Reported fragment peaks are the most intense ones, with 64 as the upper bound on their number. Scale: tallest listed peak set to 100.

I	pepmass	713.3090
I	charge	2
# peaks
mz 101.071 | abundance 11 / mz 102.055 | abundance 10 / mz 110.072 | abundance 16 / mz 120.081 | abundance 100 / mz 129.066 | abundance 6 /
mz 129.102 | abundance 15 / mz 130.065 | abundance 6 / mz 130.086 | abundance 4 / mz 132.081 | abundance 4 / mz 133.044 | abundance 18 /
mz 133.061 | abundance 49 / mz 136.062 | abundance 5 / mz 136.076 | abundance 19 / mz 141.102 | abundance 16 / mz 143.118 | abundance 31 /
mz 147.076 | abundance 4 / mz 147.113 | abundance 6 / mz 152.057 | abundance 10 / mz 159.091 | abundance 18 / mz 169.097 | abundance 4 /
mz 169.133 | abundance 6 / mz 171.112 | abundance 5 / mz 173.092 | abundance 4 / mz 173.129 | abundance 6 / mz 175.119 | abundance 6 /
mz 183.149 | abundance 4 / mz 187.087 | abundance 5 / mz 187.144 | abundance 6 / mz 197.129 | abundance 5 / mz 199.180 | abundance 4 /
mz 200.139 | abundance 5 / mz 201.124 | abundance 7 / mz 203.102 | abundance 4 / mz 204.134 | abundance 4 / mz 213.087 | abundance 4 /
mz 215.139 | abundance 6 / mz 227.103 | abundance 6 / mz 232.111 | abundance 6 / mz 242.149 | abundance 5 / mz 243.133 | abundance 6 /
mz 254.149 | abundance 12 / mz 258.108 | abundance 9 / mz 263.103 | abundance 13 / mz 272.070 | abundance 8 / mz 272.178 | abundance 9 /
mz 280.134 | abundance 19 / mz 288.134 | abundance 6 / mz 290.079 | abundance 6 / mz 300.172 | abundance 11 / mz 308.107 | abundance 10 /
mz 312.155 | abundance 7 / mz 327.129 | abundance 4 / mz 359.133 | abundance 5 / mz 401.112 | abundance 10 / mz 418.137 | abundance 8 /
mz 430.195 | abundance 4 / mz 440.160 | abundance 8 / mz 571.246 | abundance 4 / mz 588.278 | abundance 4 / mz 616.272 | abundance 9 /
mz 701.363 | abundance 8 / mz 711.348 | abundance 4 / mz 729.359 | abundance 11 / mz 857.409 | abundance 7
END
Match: LWGDSGIQEC[+57.0215]FN, 99%
Mods: carbamidomethylation on C10 | Formula: C62H88N16O21S | Monoisotopic mass: 1424.6031 Da | Bond coverage: 7 of 11 | Protein: Guanine nucleotide-binding protein G(o) subunit alpha (Gnao1, P18872) | Taxon: Mus musculus | Residues whose order the peaks leave open: L1-W2, G3-G6
Matched peaks:
101.071 imm Q
102.055 imm E
120.081 imm F
133.044 imm C(cam)
133.061 y1
159.091 imm W
263.103 y2-NH3
272.178 a2
280.134 y2
300.172 b2
359.133 internal WGD
418.137 internal QEC[+57.0215]
440.160 y3
588.278 a6
616.272 b6
701.363 a7
711.348 b7-H2O
729.359 b7
857.409 b8

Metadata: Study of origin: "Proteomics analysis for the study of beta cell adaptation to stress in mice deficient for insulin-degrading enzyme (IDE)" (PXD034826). This sample is of Mus musculus origin. Experimental condition: strain: NOD; material: pancreatic islets. Digestion was done with trypsin. Measurements were performed with timsTOF as the instrument. The software merged each recognised isotope cluster into one peak at charge 1.